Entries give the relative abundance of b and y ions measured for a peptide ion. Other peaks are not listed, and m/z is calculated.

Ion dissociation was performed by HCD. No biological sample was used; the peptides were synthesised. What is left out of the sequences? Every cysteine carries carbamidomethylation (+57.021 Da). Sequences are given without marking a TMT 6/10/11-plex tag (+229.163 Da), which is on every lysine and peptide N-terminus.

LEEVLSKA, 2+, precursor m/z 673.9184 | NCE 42
601.339  100 b3, 700.408  61 b4, 534.345  54 y3,
472.297  52 b2, 343.254  50 b1, 647.429  39 y4,
813.492  30 b5, 447.313  26 y2, 746.497  18 y5,
1004.583  16 y7, 875.540  13 y6, 900.524  12 b6,
629.395  6 b7²⁺

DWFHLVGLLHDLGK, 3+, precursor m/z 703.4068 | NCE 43
408.206  100 b4²⁺, 678.345  51 b3, 546.381  39 y3,
661.408  34 y4, 433.297  33 y2, 464.748  26 b5²⁺,
542.792  25 b7²⁺, 815.404  21 b4, 531.276  16 b2,
798.467  15 y5, 345.197  14 b1, 399.737  14 y5²⁺,
376.276  13 y1, 514.282  7 b6²⁺, 928.488  7 b5,
911.551  4 y6, 1084.578  4 b7, 1027.556  3 b6,
599.335  2 b8²⁺, 781.919  2 b11²⁺, 1081.657  2 y8,
1197.662  2 b8, 1180.725  1 y9

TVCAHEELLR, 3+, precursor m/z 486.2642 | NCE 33
659.372  100 y5, 661.354  72 b4, 590.317  52 b3,
530.330  45 y4, 528.753  43 b7²⁺, 398.719  41 y6²⁺,
399.710  38 b5²⁺, 175.119  34 y1, 430.286  30 b2,
464.231  25 b6²⁺, 796.431  25 y6, 401.287  18 y3,
585.295  15 b8²⁺, 331.218  9 b1, 867.468  9 y7,
563.787  7 y9²⁺, 288.203  6 y2, 514.253  6 y8²⁺,
434.238  5 y7²⁺, 641.837  4 b9²⁺, 1027.499  4 y8,
1126.567  1 y9

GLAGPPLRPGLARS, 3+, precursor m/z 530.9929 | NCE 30
496.316  100 b8²⁺, 528.334  100 b4, 600.346  67 y6

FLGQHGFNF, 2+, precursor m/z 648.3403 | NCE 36
675.403  100 b4, 435.245  44 b6²⁺, 406.734  27 b5²⁺,
547.344  23 b3, 490.323  10 b2, 377.239  9 b1,
508.779  7 b7²⁺, 812.462  6 b5, 280.129  5 y2,
869.483  5 b6, 166.086  4 y1, 565.801  3 b8²⁺,
621.278  2 y5

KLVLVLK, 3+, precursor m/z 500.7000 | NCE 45
400.294  100 b3²⁺, 350.760  83 b2²⁺, 294.218  71 b1²⁺,
376.276  60 y1, 489.360  59 y2, 456.836  56 b4²⁺,
588.428  39 y3, 400.794  37 y5²⁺, 701.512  35 y4,
351.260  27 y4²⁺, 799.581  26 b3, 587.428  25 b1,
457.336  24 y6²⁺, 700.512  20 b2, 800.581  18 y5,
913.665  18 y6, 294.718  17 y3²⁺, 912.665  17 b4,
506.370  16 b5²⁺, 1011.733  6 b5, 562.912  2 b6²⁺,
1124.817  2 b6

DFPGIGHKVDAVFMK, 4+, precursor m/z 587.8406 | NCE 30
532.636  100 b11³⁺, 565.659  85 b12³⁺, 508.957  81 b10³⁺,
654.385  63 y3, 507.316  45 y2, 437.592  42 b8³⁺,
376.276  33 y1, 614.682  27 b13³⁺, 470.615  23 b9³⁺,
646.340  20 b4, 698.425  16 y8²⁺, 795.466  15 y10²⁺,
477.256  12 b7²⁺, 816.445  12 b6, 753.453  11 y4,
824.490  11 y5, 327.696  9 y3²⁺, 511.639  9 y9³⁺,
798.451  9 b11²⁺, 847.985  9 b12²⁺, 345.197  7 b1,
759.424  7 b5, 766.955  7 y9²⁺, 939.517  7 y6,
492.266  6 b2, 762.932  6 b10²⁺, 1038.586  5 y7,
530.646  4 y10³⁺, 921.519  4 b13²⁺, 568.341  3 y11³⁺,
705.419  3 b9²⁺, 254.162  2 y2²⁺, 658.362  2 b14³⁺

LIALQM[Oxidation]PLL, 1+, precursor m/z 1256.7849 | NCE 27
915.553  100 b6, 768.518  77 b5, 640.460  41 b4,
527.375  30 b3, 456.338  22 b2, 1125.690  17 b8,
343.254  8 b1, 342.239  6 y3, 489.274  6 y4,
801.454  3 y7, 914.538  3 y8, 617.333  2 y5,
1012.606  2 b7, 730.417  1 y6